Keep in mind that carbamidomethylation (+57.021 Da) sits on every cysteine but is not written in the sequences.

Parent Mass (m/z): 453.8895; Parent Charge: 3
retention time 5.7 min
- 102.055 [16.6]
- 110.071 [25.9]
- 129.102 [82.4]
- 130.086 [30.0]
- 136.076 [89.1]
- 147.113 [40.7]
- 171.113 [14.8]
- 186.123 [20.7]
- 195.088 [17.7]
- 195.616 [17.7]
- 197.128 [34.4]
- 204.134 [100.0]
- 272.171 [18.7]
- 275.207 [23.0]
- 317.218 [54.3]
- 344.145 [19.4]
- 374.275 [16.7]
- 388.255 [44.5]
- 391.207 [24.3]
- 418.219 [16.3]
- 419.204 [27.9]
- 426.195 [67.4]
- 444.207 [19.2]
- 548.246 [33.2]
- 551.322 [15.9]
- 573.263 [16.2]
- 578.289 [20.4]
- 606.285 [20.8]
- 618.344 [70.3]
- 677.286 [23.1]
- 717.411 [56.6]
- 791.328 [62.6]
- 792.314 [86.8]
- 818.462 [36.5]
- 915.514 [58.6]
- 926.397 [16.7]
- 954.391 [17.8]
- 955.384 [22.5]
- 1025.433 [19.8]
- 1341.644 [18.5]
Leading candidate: QLGHEEDYALGK 90%
Modified residues: none; Molecular formula: C59H90N16O21; Calculated mass: 1358.6466 Da; Error: +0.0 ppm; Matched intensity: 61%; Cleavages seen: 5 of 11; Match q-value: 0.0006; Precursor neutral mass: 1358.647 Da; Residues the ladder does not order: Q1-D7
What each peak is:
- 102.055 [16.6] (E immonium)
- 110.071 [25.9] (H immonium)
- 129.102 [82.4] (y1-H2O)
- 130.086 [30.0] (y1-NH3)
- 136.076 [89.1] (Y immonium)
- 147.113 [40.7] (y1)
- 171.113 [14.8] (int(LG))
- 186.123 [20.7] (y2-H2O)
- 195.088 [17.7] (int(GH))
- 195.616 [17.7] (none)
- 197.128 [34.4] (none)
- 204.134 [100.0] (y2)
- 272.171 [18.7] (none)
- 275.207 [23.0] (none)
- 317.218 [54.3] (y3)
- 344.145 [19.4] (none)
- 374.275 [16.7] (none)
- 388.255 [44.5] (y4)
- 391.207 [24.3] (none)
- 418.219 [16.3] (b4-H2O)
- 419.204 [27.9] (b4-NH3)
- 426.195 [67.4] (none)
- 444.207 [19.2] (none)
- 548.246 [33.2] (b5-NH3)
- 551.322 [15.9] (y5)
- 573.263 [16.2] (none)
- 578.289 [20.4] (none)
- 606.285 [20.8] (none)
- 618.344 [70.3] (none)
- 677.286 [23.1] (b6-NH3)
- 717.411 [56.6] (none)
- 791.328 [62.6] (b7-H2O)
- 792.314 [86.8] (b7-NH3)
- 818.462 [36.5] (none)
- 915.514 [58.6] (none)
- 926.397 [16.7] (none)
- 954.391 [17.8] (b8-H2O)
- 955.384 [22.5] (b8-NH3)
- 1025.433 [19.8] (b9-H2O)
- 1341.644 [18.5] (none)

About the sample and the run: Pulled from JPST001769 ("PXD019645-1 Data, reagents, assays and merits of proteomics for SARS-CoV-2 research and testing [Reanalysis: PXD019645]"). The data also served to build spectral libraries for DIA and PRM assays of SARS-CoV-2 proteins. Peptides were generated by digestion with trypsin. The peptides were measured on Orbitrap Fusion Lumos.